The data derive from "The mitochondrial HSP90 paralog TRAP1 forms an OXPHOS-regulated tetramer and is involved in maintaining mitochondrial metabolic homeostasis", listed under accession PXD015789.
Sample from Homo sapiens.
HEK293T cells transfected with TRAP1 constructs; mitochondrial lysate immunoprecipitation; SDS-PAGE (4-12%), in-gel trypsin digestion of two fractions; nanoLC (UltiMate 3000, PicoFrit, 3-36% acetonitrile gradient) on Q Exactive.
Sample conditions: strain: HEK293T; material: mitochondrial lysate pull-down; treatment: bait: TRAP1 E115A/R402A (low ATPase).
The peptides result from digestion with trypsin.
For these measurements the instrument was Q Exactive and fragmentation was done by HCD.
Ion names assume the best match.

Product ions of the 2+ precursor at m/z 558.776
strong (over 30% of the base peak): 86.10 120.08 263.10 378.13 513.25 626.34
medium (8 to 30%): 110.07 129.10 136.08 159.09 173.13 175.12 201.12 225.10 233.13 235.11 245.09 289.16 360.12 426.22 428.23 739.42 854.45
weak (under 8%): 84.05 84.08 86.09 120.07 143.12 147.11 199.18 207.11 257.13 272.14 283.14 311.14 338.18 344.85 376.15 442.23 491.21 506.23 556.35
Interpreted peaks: 175.12 y_1+ +R, 289.16 y_2+ +N, 426.22 y_3+ +H, 513.25 y_4+ +S, 257.13 y_4++, 626.34 y_5+ +I, 739.42 y_6+ +L, 854.45 y_7+ +D, 263.10 b_2+ +[+27.9949]-SF, 378.13 b_3+ +D, 491.21 b_4+ +L, 272.14 y_2-NH3+, 245.09 b_2-H2O+, 360.12 b_3-H2O+, 235.11 a_2+, 173.13 internal IS-CO, 201.12 internal IS, 225.10 internal SH, 338.18 internal ISH, 86.10 L/I immonium, 110.07 H immonium, 120.08 F immonium
Peptide: [+27.9949]-SFDLISHNR (0.65); else S[+27.9949]FDLISHNR (0.20)
From protein: Arf-GAP with SH3 domain, ANK repeat and PH domain-containing protein 1 (ASAP1, Q9ULH1); Residues: 384-392; Observed mass: 1115.537 Da